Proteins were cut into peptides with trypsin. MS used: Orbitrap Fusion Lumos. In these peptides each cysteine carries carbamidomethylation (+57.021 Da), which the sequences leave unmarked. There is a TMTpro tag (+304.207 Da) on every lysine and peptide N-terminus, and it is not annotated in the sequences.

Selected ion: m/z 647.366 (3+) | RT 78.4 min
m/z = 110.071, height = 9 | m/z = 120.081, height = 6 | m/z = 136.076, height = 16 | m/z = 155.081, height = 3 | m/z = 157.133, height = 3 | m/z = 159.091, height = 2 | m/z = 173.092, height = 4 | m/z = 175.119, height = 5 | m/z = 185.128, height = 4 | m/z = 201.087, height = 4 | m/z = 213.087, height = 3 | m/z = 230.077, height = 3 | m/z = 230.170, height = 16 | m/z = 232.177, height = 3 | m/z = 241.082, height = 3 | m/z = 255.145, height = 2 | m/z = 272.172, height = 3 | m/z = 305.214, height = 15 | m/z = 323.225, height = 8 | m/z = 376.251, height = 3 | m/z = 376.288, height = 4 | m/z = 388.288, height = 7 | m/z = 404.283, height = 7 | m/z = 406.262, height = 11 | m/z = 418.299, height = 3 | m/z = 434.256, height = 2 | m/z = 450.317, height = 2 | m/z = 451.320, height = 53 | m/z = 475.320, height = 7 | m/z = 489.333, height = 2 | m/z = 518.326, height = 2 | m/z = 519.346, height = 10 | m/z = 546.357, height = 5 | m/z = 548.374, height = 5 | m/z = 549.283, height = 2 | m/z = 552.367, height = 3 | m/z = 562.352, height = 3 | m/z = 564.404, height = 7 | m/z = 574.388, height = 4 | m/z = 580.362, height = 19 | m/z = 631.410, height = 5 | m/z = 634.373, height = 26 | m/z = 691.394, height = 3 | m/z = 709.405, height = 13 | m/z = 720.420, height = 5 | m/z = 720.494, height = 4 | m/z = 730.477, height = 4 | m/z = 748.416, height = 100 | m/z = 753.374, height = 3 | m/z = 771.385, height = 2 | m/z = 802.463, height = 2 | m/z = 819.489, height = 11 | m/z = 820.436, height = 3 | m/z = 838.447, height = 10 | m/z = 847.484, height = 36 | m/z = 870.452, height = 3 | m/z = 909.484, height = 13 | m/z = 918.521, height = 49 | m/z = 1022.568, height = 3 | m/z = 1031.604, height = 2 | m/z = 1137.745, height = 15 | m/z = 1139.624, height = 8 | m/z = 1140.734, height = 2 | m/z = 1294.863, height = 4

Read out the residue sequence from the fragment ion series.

With m/z 647.366 and charge 3+, the precursor has a neutral mass of 1939.076 Da.

y ions, from the C-terminus, starting at water plus a proton (19.018):
y1 451.320: +432.302 = K(+304.21)
y2 580.362: +129.042 = E
y3 709.405: +129.043 = E
y4 838.447: +129.042 = E
y5 909.484: +71.037 = A
y6 1022.568: +113.084 = L/I
Gap from the last y ion to MH+: 917.52 = a gap (residues unknown)

b ions read from the N-terminal end; the starting point is a proton (1.007):
b1 406.262: +405.255 = T with the terminal +304.21
b2 519.346: +113.084 = L/I
b3 634.373: +115.027 = D
b4 748.416: +114.043 = N
b5 847.484: +99.068 = V
b6 918.521: +71.037 = A
b7 1031.604: +113.083 = L/I

The matching peptide is TLDNVAIAEEEK; 1939.076 Da is its calculated mass. The mass differences alone cannot distinguish L from I.

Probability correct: 99%
Annotation: int(AI-CO) at 157.133, int(AE-CO) at 173.092, int(AI) at 185.128, int(AE) at 201.087, int(DN) at 230.077, intact tag at 305.214, b1 at 406.262, y1 at 451.320, b2 at 519.346, y2-H2O at 562.352, y2 at 580.362, b3 at 634.373, y3-H2O at 691.394, y3 at 709.405, a4 at 720.420, b4 at 748.416, a5 at 819.489, y4-H2O at 820.436, y4 at 838.447, b5 at 847.484, y5 at 909.484, b6 at 918.521, y6 at 1022.568, b7 at 1031.604